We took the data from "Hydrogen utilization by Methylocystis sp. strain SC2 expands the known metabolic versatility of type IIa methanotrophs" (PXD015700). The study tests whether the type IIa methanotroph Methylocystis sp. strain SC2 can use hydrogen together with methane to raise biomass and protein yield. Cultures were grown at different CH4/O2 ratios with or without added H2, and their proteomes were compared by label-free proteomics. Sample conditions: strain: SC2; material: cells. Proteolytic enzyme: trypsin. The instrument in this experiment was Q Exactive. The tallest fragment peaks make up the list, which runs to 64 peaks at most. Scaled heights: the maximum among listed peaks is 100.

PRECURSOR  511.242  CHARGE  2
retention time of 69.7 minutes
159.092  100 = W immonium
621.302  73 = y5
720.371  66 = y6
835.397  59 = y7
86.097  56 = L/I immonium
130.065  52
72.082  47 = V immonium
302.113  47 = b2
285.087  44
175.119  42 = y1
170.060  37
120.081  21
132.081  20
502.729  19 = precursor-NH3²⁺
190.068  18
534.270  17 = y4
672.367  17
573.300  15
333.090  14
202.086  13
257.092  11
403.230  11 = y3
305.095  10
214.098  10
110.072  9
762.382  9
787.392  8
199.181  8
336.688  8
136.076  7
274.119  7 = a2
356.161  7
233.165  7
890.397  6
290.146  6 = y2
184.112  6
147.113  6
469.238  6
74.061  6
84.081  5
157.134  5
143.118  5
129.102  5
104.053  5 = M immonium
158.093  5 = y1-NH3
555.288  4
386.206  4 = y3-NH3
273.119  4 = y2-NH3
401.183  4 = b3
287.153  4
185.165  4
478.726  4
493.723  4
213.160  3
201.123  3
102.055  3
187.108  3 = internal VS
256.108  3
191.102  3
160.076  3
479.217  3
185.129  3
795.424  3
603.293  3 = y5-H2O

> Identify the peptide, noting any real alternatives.
1. WDVSMLDR (prob. 99%)

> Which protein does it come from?
Glutamate synthase large subunit (gltB, A0ABX6ELV5, Methylocystis rosea), residues 480 to 487; the same sequence is also encoded elsewhere (other genes: 1).